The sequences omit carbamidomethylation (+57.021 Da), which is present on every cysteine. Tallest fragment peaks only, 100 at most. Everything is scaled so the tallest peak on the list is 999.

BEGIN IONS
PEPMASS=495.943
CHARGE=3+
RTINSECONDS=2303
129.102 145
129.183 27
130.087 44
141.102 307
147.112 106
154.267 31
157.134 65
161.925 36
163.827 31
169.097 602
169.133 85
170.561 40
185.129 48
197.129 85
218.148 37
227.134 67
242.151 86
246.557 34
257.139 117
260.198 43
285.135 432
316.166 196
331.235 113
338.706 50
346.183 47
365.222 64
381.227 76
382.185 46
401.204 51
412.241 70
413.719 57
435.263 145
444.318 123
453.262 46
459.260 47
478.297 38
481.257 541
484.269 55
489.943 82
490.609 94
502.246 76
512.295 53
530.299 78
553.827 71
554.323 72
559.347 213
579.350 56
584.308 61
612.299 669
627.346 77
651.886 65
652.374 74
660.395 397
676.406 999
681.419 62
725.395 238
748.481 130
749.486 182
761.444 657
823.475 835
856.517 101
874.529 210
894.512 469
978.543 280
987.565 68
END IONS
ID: HFPVMLTTDIALK
Match confidence: 0.99
Mods: none; Chemical formula: C69H112N16O18S; Calculated monoisotopic mass: 1484.8061 Da; Matched intensity: 42%; Bonds covered: 11 of 12; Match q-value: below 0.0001; Protein's organism: Ferrimicrobium acidiphilum; Measured neutral mass: 1484.807 Da
Explained peaks: 129.10 [y1-H2O], 130.09 [y1-NH3], 147.11 [y1], 257.14 [a2], 260.20 [y2], 285.14 [b2], 331.24 [y3], 346.18 [internal MLT], 381.23 [y7²⁺], 382.19 [b3], 401.20 [internal TDIA], 413.72 [b7²⁺], 444.32 [y4], 453.26 [a4], 481.26 [b4], 489.94 [prec-H2O³⁺], 559.35 [y5], 584.31 [a5], 612.30 [b5], 660.40 [y6], 761.44 [y7], 856.52 [y8-H2O], 874.53 [y8], 987.57 [y9-H2O]

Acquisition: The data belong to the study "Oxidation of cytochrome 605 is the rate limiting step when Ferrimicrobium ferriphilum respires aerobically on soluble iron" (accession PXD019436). This sample is of Ferrimicrobium acidiphilum DSM 19497 origin. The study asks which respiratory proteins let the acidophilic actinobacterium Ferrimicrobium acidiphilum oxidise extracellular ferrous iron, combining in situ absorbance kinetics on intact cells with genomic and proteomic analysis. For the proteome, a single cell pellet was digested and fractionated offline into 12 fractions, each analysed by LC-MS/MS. The enzyme used for digestion was trypsin. The fragmentation method was HCD, and the measurements were made on Orbitrap Fusion.